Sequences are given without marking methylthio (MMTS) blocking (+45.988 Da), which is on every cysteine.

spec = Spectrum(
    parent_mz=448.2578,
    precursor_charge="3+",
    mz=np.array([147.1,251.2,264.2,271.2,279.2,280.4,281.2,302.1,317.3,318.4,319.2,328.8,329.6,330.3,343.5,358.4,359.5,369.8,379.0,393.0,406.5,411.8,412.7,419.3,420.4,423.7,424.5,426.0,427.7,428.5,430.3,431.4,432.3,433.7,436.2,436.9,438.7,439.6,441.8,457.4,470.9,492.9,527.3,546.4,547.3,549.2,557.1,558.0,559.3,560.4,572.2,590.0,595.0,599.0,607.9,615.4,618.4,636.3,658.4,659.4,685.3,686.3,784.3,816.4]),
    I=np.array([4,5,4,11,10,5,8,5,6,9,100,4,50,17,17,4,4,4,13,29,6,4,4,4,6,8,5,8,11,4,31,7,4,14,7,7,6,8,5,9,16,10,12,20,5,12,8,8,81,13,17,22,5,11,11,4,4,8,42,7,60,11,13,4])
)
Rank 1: AGAKDELVEAIVK
Assignment confidence: very strong, 99%
Modified residues: none
Molecular formula: C59H103N15O20
Mass error: +0.9 ppm
Matched intensity: 48%
Bonds covered: 9 of 12
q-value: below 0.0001
Measured neutral mass: 1341.752 Da
Order not fixed by the main ion series: A3-E6
Fragment annotation:
ion	m/z
y1+	147.1
y6++	329.6
y4+	430.3
y4+ isotope	431.4
b9++	457.4
b10++	492.9
b11++	549.2
y5+	559.3
y5+ isotope	560.4
b6+	572.2
b12-H2O++	590.0
b12++ or y11-H2O++	599.0
y11++	607.9
y12++	636.3
y6+	658.4
y6+ isotope	659.4
b7+	685.3
b7+ isotope	686.3
b8+	784.3

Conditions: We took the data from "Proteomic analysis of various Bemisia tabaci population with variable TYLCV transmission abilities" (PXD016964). Derived from Bemisia tabaci. Proteins were proteolysed with trypsin. Data were collected on LTQ Orbitrap Velos. MS2 resolution: low (0.5 m/z tolerance).